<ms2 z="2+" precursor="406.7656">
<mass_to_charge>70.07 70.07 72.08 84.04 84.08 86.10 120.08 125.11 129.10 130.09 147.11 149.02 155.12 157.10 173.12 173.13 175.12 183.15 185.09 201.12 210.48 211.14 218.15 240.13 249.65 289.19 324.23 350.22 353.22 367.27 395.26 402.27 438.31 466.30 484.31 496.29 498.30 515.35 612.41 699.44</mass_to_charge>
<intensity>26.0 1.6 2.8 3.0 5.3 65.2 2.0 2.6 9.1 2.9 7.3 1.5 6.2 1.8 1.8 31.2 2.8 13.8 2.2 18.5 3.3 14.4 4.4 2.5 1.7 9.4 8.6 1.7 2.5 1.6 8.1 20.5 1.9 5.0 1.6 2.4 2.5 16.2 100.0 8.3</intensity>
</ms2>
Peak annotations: 70.07 (P immonium), 84.08 (K-NH3 immonium), 86.10 (L/I immonium), 129.10 (y1-H2O), 130.09 (y1-NH3), 147.11 (y1), 157.10 (internal SP-CO), 173.13 (a2), 183.15 (internal PL-CO), 185.09 (internal SP), 201.12 (b2), 211.14 (internal PL), 218.15 (y2), 289.19 (y3), 324.23 (internal PLL), 350.22 (y7++), 395.26 (internal PLLA), 402.27 (y4), 466.30 (internal PLLAA), 515.35 (y5), 612.41 (y6), 699.44 (y7)
Best candidate: LSPLLAAK, high
Modifications: none; Monoisotopic mass: 811.5167 Da; Error: -0.1 ppm; Intensity explained: 90%; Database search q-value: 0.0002; Protein: Putative glycosyltransferase (NVIE_004520, A0A060HM41); Organism: Nitrososphaera viennensis; Observed mass: 811.517 Da

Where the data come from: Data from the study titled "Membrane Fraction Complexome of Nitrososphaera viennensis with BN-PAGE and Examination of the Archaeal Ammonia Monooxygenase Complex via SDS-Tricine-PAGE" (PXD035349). Sample: Nitrososphaera viennensis EN76. Conditions of this sample: strain: EN76; material: membrane fraction; medium: freshwater medium with ammonium chloride and pyruvate; setting: continuous bioreactor culture; extract: n-dodecyl-beta-D-maltoside solubilised membrane proteins, gel bands. Enzymatic digestion was performed using trypsin. Mass spectrometer: Q Exactive HF. Note that fragments of known charge are reported as if singly charged.